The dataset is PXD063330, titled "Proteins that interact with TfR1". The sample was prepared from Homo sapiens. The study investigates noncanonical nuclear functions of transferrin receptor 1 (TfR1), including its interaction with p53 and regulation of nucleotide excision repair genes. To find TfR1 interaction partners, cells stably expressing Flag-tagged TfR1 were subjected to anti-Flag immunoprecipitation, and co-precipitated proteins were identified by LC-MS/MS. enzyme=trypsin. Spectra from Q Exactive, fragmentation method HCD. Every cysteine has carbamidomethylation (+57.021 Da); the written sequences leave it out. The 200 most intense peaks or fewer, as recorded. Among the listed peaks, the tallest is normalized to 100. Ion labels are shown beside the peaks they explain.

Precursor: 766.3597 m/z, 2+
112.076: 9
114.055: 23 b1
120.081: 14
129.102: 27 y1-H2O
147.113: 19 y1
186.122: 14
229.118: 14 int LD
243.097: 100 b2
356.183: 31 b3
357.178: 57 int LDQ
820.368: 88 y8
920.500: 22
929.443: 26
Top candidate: [+42.0106]-AELDQLPDESSSAK
Assignment confidence: strong
Other possibilities: nothing close
Mods: acetylation on the N-terminus | Theoretical neutral mass: 1530.7049 Da | Precursor error: -0.1 ppm | Explained intensity: 81% | Bonds covered: 5 of 13 | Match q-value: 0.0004 | Source protein: Protein lin-9 homolog (LIN9, Q5TKA1) | Location: 2-15 | Taxon: Homo sapiens | Observed mass: 1530.705 Da | Stretches of unproven order: D4-L6, P7-A13